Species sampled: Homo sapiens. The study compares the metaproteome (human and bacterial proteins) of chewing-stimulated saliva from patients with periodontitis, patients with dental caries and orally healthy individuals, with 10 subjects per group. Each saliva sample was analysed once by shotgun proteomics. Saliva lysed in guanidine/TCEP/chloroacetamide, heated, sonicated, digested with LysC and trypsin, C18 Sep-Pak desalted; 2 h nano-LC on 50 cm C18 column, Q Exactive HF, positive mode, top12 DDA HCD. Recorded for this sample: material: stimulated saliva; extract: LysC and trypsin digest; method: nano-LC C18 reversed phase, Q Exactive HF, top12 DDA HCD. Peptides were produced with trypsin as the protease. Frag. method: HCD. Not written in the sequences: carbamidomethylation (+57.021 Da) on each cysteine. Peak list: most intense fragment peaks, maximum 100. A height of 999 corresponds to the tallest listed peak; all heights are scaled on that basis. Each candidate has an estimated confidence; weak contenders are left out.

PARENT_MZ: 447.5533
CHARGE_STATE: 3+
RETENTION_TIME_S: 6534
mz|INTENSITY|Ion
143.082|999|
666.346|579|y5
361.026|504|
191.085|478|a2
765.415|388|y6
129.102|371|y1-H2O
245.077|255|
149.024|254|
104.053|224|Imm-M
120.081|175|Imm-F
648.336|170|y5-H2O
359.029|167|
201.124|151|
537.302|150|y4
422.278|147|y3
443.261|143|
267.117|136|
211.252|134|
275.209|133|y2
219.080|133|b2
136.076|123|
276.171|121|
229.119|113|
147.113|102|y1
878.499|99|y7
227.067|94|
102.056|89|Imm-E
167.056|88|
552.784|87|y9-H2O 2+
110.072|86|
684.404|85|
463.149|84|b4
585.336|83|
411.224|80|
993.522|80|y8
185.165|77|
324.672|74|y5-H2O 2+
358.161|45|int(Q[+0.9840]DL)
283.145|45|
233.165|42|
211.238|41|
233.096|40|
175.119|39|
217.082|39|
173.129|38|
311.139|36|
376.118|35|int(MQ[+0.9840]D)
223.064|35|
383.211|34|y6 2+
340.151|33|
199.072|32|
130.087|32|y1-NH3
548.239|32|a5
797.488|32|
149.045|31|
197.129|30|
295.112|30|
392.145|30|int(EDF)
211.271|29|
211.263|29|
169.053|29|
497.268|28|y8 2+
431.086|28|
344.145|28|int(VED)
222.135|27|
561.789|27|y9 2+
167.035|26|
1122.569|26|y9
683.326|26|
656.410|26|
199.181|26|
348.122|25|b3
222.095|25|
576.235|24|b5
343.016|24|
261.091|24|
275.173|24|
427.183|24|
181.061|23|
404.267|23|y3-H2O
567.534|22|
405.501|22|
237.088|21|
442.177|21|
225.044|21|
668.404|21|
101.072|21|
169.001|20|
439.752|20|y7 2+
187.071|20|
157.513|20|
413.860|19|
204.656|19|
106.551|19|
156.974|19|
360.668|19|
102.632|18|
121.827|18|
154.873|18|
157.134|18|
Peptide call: SMQ[+0.9840]DLVEDFKK
Reliability: firm, 99%
Alternatives: none
Elemental formula: C58H93N13O21S
Monoisotopic mass: 1339.6330 Da
Bond coverage: 9 of 10
Species: Homo sapiens
Measured neutral mass: 1339.638 Da
Stretches of unproven order: S1-M2